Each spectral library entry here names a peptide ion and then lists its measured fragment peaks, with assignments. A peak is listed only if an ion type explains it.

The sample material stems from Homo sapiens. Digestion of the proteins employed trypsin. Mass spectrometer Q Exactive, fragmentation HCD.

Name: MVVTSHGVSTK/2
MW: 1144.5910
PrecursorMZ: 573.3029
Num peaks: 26
84.0813 37 imm(K-NH3)
104.0532 29 imm(M)
110.0716 62 imm(H)
129.1024 45 y1-H2O
130.0865 20 y1-NH3
147.1129 28 y1
203.1213 100 a2
231.1161 50 b2
248.1599 3 y2
326.1434 3 internal TSH
330.1843 4 b3
335.1920 7 y3
358.1903 4 y7++
381.1870 3 internal SHGV
383.1673 6 internal TSHG
408.7167 7 y8++
449.2366 10 y9-H2O++
458.2527 10 y9++
491.2875 15 y5
628.3496 12 y6
715.3755 19 y7
816.4219 33 y8
897.4799 6 y9-H2O
898.4561 3 b9
915.4903 36 y9
1014.5580 2 y10
Conf.: 99%

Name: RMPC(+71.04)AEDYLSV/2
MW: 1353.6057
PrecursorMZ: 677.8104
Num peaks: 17
102.0555 22 imm(E)
104.0534 17 imm(M)
112.0873 5 imm(R-NH3)
118.0867 19 y1
136.0760 100 imm(Y)
187.1081 14 y2-H2O
205.1185 58 y2
288.1509 6 b2
437.6831 5 b7++
559.2513 8 b4
630.2892 9 b5
759.3287 11 b6
874.3552 73 b7
1037.4183 50 b8
1122.5101 28 a9
1150.5024 18 b9
1219.5376 5 b10-H2O
Conf.: 99%